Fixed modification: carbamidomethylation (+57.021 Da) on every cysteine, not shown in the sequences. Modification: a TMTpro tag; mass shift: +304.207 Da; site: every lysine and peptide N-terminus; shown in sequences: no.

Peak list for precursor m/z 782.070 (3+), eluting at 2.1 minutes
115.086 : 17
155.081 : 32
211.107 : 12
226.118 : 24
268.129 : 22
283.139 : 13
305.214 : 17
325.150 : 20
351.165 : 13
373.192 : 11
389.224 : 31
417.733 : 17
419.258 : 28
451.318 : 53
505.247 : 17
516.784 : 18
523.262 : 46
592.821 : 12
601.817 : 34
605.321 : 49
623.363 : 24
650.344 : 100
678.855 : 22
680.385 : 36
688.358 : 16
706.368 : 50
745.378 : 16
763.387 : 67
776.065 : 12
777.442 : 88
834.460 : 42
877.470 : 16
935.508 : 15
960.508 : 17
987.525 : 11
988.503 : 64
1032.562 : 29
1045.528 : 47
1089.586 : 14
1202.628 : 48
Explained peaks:
ion	m/z
y11++	650.344
y5	777.442
b5	763.387
b7	988.503
y1	451.318
b4	706.368
b3	605.321
y10	1202.628
b8	1045.528
y6	834.460
y4	680.385
y10++	601.817
internal-GP	155.081
y5++	389.224
y8	1032.562
b1	419.258
y3	623.363
internal-PQ	226.118
y12++	678.855
internal-GPP(ox)	268.129
internal-GPP(ox)G	325.150
y8++	516.784
intact tag	305.214
y6++	417.733
a7	960.508
b4-H2O	688.358
b5-H2O	745.378
y7	935.508
y9	1089.586
internal-GPQ	283.139
internal-PP(ox)	211.107
y10-H2O++	592.821
precursor-H2O+++	776.065
Proposed peptide: NGETGPQGPP(ox)GPTGPGGDK [0.90]
Calculated monoisotopic mass: 2343.1952 Da | Cleavages seen: 15 of 18 | Species: Homo sapiens | Measured neutral mass: 2343.188 Da

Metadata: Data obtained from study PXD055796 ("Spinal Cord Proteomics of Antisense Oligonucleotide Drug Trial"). The specimen is from Homo sapiens. Sample details: run type: fraction series; material: spinal cord tissue; extract: high-pH reversed-phase peptide fraction; fraction: 56. Proteins were proteolysed with trypsin. The spectra come from Orbitrap Astral, and fragmentation was by HCD.